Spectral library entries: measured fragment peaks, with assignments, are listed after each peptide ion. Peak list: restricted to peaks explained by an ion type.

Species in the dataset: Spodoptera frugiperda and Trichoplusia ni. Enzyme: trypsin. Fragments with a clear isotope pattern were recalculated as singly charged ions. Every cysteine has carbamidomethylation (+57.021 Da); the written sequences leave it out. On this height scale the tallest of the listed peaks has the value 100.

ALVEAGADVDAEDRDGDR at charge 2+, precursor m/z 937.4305
112.087; 1 (imm(R-NH3))
157.134; 6 (a2)
175.119; 21 (y1)
185.129; 14 (b2)
229.118; 4 (int. VE)
244.094; 2 (int. GAD)
284.197; 6 (b3)
300.155; 2 (int. VEA)
315.130; 1 (int. AGAD)
347.168; 20 (y3)
413.240; 4 (b4)
462.195; 2 (y4)
484.276; 1 (b5)
600.286; 3 (y5-H2O)
618.294; 5 (y5)
727.365; 2 (b8)
915.395; 3 (y8-H2O)
916.383; 3 (y8-NH3)
933.402; 19 (y8)
1031.406; 3 (y9-NH3)
1129.485; 1 (y10-H2O)
1130.466; 2 (y10-NH3)
1147.497; 25 (y10)
1262.525; 2 (y11)
1373.563; 2 (y13-NH3)
1390.584; 3 (y13)
1444.600; 2 (y14-NH3)
1461.620; 11 (y14)
1527.692; 10 (b15)
1572.652; 1 (y15-H2O)
1590.662; 2 (y15)
1689.723; 5 (y16)
1699.736; 8 (b17)
1873.850; 100 (p)
P(correct): 0.99

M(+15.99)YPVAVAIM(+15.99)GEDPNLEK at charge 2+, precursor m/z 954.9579
129.102; 14 (y1-H2O)
130.086; 6 (y1-NH3)
136.076; 10 (imm(Y))
147.113; 10 (y1)
169.133; 39 (int. PV-CO)
197.128; 23 (int. PV)
212.103; 11 (int. PN)
242.150; 7 (int. AVA)
268.166; 52 (int. PVA)
276.156; 6 (y2)
283.111; 76 (a2)
311.106; 23 (b2)
325.187; 8 (int. PNL)
344.160; 7 (b3-CH4SO)
367.234; 17 (int. PVAV)
389.239; 6 (y3)
408.158; 9 (b3)
438.271; 16 (int. PVAVA)
454.228; 10 (int. PNLE)
479.233; 7 (a4)
507.227; 8 (b4)
514.264; 8 (b5-CH4SO)
550.266; 7 (a5)
551.355; 5 (int. PVAVAI)
578.264; 9 (b5)
583.311; 6 (y5-NH3)
600.335; 100 (y5)
613.335; 5 (b6-CH4SO)
677.333; 5 (b6)
715.362; 10 (y6)
901.426; 16 (y8)
984.461; 14 (y9-CH4SO)
1048.456; 12 (y9)
1097.552; 10 (y10-CH4SO)
1161.544; 11 (y10)
1168.584; 21 (y11-CH4SO)
1232.582; 19 (y11)
1267.656; 9 (y12-CH4SO)
1331.654; 8 (y12)
1338.691; 9 (y13-CH4SO)
1402.689; 9 (y13)
1534.807; 8 (y15-CH4SO)
1598.813; 5 (y15)
P(correct): 0.99

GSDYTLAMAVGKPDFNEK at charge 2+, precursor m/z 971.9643
120.081; 5 (imm(F))
129.102; 16 (y1-H2O)
130.087; 6 (y1-NH3)
136.076; 30 (imm(Y))
147.113; 9 (y1)
186.124; 13 (int. GK)
203.085; 6 (int. AM)
213.087; 6 (int. PD)
215.139; 5 (int. TL)
237.123; 6 (int. YT-CO)
242.077; 13 (b3-H2O)
247.108; 5 (int. YT-H2O)
258.146; 7 (y2-H2O)
260.088; 14 (b3)
262.119; 5 (int. FN)
265.118; 7 (int. YT)
274.123; 7 (int. AMA)
276.155; 6 (y2)
286.175; 6 (int. TLA)
360.155; 5 (int. PDF)
362.134; 7 (int. DYT-H2O)
373.173; 6 (y3-NH3)
380.145; 5 (int. DYT)
390.199; 10 (y3)
474.198; 7 (int. PDFN)
506.188; 11 (b5-H2O)
524.199; 12 (b5)
537.268; 25 (y4)
603.239; 13 (int. PDFNE)
619.273; 10 (b6-H2O)
652.293; 4 (y5)
690.311; 11 (b7-H2O)
708.324; 7 (b7)
731.335; 7 (y6-H2O)
732.323; 14 (y6-NH3)
749.346; 100 (y6)
877.439; 11 (y7)
934.463; 45 (y8)
1033.530; 24 (y9)
1104.569; 30 (y10)
1235.609; 27 (y11)
1306.648; 30 (y12)
1419.733; 5 (y13)
P(correct): 0.99

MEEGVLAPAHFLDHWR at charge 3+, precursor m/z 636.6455
110.072; 43 (imm(H))
120.081; 45 (imm(F))
158.092; 11 (y1-NH3)
175.119; 42 (y1)
233.095; 40 (a2)
240.134; 19 (int. APA)
261.090; 35 (b2)
270.180; 14 (int. GVL)
286.138; 22 (int. EGV)
366.176; 9 (int. LDH)
498.257; 40 (y3)
613.283; 10 (y4)
681.331; 9 (int. PAHFLD)
726.367; 17 (y5)
873.432; 27 (y6)
1010.494; 45 (y7)
1081.536; 16 (y8)
1178.584; 100 (y9)
1249.619; 27 (y10)
P(correct): 0.99

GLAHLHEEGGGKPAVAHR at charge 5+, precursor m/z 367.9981
110.072; 44 (imm(H))
141.102; 18 (int. PA-CO)
143.118; 100 (a2)
156.592; 5 (y2^2)
158.092; 4 (y1-NH3)
169.097; 21 (int. PA)
171.113; 16 (b2)
175.119; 40 (y1)
181.109; 9 (int. AH-CO)
186.124; 20 (int. GK)
192.111; 5 (y3^2)
209.103; 27 (int. AH)
217.463; 10 (y6^3)
223.156; 7 (int. HL-CO)
241.645; 4 (y4^2)
251.149; 19 (int. HL)
267.108; 5 (int. HE)
295.150; 5 (y2-NH3)
312.178; 17 (y2)
322.187; 14 (int. LAH)
366.187; 4 (y3-NH3)
380.194; 5 (int. LHE)
383.215; 50 (y3)
459.246; 9 (int. AHLH)
475.267; 12 (y10^2)
482.283; 40 (y4)
517.250; 5 (int. HLHE)
553.320; 45 (y5)
601.353; 4 (a6)
629.353; 5 (b6)
650.373; 87 (y6)
1001.476; 4 (b10)
1594.820; 11 (y15)
1665.854; 7 (y16)
P(correct): 0.99